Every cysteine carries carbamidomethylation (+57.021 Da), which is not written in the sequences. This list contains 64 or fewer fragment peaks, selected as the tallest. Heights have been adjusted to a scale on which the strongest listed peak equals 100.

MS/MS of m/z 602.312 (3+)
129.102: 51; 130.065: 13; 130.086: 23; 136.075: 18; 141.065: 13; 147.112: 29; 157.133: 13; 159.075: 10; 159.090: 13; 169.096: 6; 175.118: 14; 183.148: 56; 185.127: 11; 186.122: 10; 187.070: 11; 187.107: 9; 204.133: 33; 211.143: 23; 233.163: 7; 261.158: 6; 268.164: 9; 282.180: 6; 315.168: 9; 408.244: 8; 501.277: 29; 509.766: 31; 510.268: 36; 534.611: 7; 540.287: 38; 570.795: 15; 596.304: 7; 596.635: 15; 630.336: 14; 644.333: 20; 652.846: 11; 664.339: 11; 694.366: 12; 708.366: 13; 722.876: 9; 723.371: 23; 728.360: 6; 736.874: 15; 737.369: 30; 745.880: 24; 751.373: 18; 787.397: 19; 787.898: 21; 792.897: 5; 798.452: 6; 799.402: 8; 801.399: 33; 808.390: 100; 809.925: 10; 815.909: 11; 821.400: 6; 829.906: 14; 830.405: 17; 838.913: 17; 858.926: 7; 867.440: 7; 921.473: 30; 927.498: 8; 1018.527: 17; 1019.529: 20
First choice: ADTGRLANANRFWQGK
Chance of being right: 99%
Competing matches: none
Formula: C78H121N27O23 | Monoisotopic mass: 1803.9129 Da | Matched intensity: 39% | Bond coverage: 10 of 15
Marked peaks: 129.102 [y1-H2O] | 130.086 [y1-NH3] | 147.112 [y1] | 159.075 [a2] | 159.090 [immonium W] | 186.122 [y2-H2O] | 187.070 [b2] | 187.107 [y2-NH3] | 204.133 [y2] | 315.168 [y3-NH3] | 540.287 [y14³⁺] | 570.795 [b11²⁺] | 596.304 [y10²⁺] | 596.635 [parent-NH3³⁺] | 644.333 [b12²⁺] | 652.846 [y11²⁺] | 728.360 [b13-H2O²⁺] | 737.369 [b13²⁺] | 799.402 [b8] | 801.399 [b14²⁺] | 809.925 [y14²⁺] | 821.400 [b15-NH3²⁺] | 829.906 [b15²⁺] | 830.405 [b15²⁺+i] | 858.926 [y15-NH3²⁺] | 867.440 [y15²⁺]

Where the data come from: The proteins had been digested by trypsin. Mass spectrometer Q Exactive Plus, fragmentation HCD.